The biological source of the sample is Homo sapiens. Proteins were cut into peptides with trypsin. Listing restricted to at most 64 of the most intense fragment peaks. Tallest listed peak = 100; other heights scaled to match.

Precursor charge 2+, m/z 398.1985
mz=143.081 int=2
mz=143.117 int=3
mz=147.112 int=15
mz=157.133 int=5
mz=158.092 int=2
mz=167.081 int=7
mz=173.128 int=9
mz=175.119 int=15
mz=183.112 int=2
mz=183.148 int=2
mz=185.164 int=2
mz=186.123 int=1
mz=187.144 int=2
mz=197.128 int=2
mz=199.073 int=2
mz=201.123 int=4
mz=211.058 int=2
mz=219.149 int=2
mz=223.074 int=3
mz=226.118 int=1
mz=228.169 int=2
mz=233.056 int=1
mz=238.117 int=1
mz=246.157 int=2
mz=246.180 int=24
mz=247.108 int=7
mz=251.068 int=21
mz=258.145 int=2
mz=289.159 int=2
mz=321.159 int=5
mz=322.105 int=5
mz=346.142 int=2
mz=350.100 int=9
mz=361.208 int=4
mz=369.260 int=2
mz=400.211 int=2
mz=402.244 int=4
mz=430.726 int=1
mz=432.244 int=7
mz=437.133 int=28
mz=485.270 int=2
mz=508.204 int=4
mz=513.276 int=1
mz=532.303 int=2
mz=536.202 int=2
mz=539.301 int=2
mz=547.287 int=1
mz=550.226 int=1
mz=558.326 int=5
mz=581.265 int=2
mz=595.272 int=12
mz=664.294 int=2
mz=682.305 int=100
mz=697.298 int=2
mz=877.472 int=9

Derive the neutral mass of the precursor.
Using (m/z − 1.00728) × 2, the mass is 794.382 Da.

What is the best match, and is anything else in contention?
ISM(diox)ADVK, probability 0.90

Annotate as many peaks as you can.
682.305	y6+
437.133	int. SM(diox)AD
246.180	y2+
251.068	int. SM(diox)
147.112	y1+
595.272	y5+
350.100	int. M(diox)AD
173.128	a2+
432.244	y4+
322.105	int. SM(diox)A
201.123	b2+
361.208	y3+
223.074	int. SM(diox)-CO
228.169	y2-H2O+
183.112	b2-H2O+
664.294	y6-H2O+
346.142	b3-H2O+
233.056	int. SM(diox)-H2O